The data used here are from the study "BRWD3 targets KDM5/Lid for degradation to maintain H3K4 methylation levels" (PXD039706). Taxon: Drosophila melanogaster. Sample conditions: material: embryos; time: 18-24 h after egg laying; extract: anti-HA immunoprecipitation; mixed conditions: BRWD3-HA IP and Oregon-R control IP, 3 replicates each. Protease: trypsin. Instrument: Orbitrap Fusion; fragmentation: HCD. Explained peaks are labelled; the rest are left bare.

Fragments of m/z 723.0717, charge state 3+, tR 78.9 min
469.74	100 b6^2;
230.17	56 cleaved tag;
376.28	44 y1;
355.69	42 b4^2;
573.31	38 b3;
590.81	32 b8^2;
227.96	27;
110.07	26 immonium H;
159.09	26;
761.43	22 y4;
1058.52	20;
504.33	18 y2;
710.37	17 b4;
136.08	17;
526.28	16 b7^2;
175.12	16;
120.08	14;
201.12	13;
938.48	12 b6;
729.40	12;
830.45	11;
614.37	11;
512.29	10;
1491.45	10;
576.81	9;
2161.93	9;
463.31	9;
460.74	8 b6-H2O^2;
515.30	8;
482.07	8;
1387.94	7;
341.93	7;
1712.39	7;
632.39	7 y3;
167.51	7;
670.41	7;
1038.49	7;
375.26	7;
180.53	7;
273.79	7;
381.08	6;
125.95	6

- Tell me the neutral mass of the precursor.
  2166.193 Da, from (m/z − 1.00728) × 3.

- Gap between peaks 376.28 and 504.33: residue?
  The match is glutamine (Q): gap 128.05, residue mass 128.06.

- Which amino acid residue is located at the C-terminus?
  Lysine, symbol K.

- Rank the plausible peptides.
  {"[+229.1629]-DLDHIDLELLEQQK[+229.1629]": 0.99}

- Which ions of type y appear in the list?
  y1, y2, y3 and y4.

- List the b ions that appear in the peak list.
  b3, b4, b6, b7 and b8.